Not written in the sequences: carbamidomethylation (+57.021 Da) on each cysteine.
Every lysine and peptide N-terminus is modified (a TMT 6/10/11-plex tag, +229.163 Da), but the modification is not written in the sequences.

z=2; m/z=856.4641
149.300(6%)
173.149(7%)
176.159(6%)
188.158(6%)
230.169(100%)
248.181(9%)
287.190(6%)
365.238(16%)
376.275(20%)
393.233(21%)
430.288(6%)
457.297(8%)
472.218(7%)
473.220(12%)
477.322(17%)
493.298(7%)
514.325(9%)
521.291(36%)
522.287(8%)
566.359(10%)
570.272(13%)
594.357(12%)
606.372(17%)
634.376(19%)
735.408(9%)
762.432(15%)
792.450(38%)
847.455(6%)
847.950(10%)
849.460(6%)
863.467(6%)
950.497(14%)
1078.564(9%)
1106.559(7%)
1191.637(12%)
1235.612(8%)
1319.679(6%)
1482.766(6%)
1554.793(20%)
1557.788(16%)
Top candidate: YQLQSQEETK
Probability correct: 99%
Alternatives: n/a
Modifications: only the fixed ones; Theoretical neutral mass: 1710.9194 Da; Precursor error: -3.4 ppm; Cleavages seen: 9 of 9; Measured neutral mass: 1710.914 Da; Order not shown by the fragments: none
Labelled peaks:
376.275: y1
477.322: y2
606.372: y3
735.408: y4
863.467: y5
950.497: y6
1078.564: y7
1191.637: y8
393.233: b1
521.291: b2
634.376: b3
762.432: b4
849.460: b5
1106.559: b7
1235.612: b8
365.238: a1
493.298: a2
847.455: precursor-H2O^2
847.950: precursor-NH3^2
230.169: cleaved tag

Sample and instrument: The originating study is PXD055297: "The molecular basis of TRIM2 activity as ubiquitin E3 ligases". The study covers Homo sapiens and Mus musculus. The study identifies ubiquitination substrates of the E3 ligase TRIM2 with ubiquitin-specific proximity labelling and TMT proteomics in transfected HEK293-T cells, maps TMEM106B ubiquitination sites and interactors, and profiles the full proteome of wild type versus TRIM2/TRIM3 double knockout mouse stem cell-derived neurons. Sample conditions: method: TMT isobaric labelling, high pH reversed-phase fractionation, nanoLC-MS/MS DDA; fraction: fraction 10. Digested with trypsin. Fragment ions were generated by HCD.